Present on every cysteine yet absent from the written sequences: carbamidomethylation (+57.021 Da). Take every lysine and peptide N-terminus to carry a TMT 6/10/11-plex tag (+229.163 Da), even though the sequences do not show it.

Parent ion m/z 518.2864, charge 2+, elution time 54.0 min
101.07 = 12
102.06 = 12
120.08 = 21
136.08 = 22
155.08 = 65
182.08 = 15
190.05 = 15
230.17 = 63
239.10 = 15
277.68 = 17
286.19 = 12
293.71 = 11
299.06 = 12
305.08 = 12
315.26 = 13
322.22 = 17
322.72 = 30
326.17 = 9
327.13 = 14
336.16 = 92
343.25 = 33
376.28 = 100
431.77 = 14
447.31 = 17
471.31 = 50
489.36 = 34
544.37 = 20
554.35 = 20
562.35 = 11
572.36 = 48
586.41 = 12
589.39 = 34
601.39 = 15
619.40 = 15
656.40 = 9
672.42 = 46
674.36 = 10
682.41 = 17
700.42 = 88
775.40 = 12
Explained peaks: 182.08 [y1+]; 239.10 [y2+]; 336.16 [y3+]; 343.25 [b1+]; 471.31 [b2+]; 572.36 [b3+]; 700.42 [b4+]; 554.35 [b3-H2O+]; 682.41 [b4-H2O+]; 315.26 [a1+]; 544.37 [a3+]; 672.42 [a4+]; 101.07 [Q immonium]; 136.08 [Y immonium]; 230.17 [cleaved tag]
Call: IQTQPGY (99%)
Mods: only the fixed ones; Theoretical neutral mass: 1034.5600 Da; Explained intensity: 51%; Cleavages seen: 6 of 6; Species: Mus musculus; Measured neutral mass: 1034.558 Da; Residues the ladder does not order: none

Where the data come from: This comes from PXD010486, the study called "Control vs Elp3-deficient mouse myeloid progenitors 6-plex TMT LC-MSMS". Taxonomy: Mus musculus. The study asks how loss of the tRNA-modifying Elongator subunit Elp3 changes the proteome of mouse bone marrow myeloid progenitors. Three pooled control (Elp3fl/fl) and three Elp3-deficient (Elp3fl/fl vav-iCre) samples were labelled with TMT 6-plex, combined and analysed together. Sample conditions: material: bone marrow myeloid progenitor cells (Lineage- Sca1- Kit+); genotypes mixed: control (Elp3 floxed) and Elp3-deficient (Elp3 floxed vav-iCre), 3 each. The protease here was trypsin. Instrument: Q Exactive.